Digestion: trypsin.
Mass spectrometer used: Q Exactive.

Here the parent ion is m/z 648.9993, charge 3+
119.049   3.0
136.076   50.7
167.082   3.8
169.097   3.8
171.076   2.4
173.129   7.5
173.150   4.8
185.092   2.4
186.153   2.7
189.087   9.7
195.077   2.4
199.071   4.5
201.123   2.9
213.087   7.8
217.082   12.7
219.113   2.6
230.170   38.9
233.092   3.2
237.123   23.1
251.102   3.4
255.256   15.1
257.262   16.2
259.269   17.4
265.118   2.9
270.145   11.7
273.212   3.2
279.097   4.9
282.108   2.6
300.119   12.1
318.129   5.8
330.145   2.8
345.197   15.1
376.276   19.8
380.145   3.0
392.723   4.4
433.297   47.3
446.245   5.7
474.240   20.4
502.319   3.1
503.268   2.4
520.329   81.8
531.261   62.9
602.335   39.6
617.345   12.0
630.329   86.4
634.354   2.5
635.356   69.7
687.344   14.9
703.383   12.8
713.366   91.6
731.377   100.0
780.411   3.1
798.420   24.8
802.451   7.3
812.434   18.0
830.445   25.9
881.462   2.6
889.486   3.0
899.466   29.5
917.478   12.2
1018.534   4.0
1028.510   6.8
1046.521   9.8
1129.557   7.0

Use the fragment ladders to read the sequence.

The precursor m/z of 648.9993 at charge 3+ translates to a neutral mass of 1943.976 Da.

y series, reading in from the C-terminus, initial value water plus a proton (19.018):
y1 376.276: +357.258 = K(+229.16)
y2 433.297: +57.021 = G
y3 520.329: +87.032 = S
y4 635.356: +115.027 = D
y5 798.420: +163.064 = Y
y6 899.466: +101.046 = T
y7 1028.510: +129.044 = E
The gap from the last y ion to the whole peptide (MH+) is 916.47, which corresponds to a stretch of undetermined residues

From a start of one proton (1.007), the b ions read from the N-terminal end:
b1 345.197: +344.190 = D with the terminal +229.16
b2 474.240: +129.043 = E
b3 531.261: +57.021 = G
b4 630.329: +99.068 = V
b5 731.377: +101.048 = T
b6 830.445: +99.068 = V
b7 917.478: +87.033 = S
b8 1046.521: +129.043 = E

matched_peptide = (+229.16)-DEGVTVSETYDSGK(+229.16); calculated_mass = 1943.973 Da.

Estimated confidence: 0.99
Annotated peaks: b_5 (731.377), b_5-H2O (713.366), b_4 (630.329), y_3 (520.329), y_4 (635.356), b_3 (531.261), Y immonium (136.076), y_2 (433.297), a_4 (602.335), cleaved tag (230.170), y_6 (899.466), b_6 (830.445), y_5 (798.420), internal-TY-CO (237.123), b_2 (474.240), y_1 (376.276), b_6-H2O (812.434), b_1 (345.197), a_5 (703.383), internal-SE (217.082), b_7 (917.478), internal-SET-H2O (300.119), y_4-H2O (617.345), b_8 (1046.521), internal-SE-CO (189.087), internal-VT-CO (173.129), a_6 (802.451), b_9-H2O (1129.557), y_7 (1028.510), internal-SET (318.129), a_2 (446.245), internal-YD (279.097), internal-SE-H2O (199.071), internal-YD-CO (251.102), y_5-H2O (780.411), y_3-H2O (502.319), internal-TYD (380.145), a_7 (889.486), internal-TY (265.118), internal-VT (201.123), y_6-H2O (881.462), a_3 (503.268)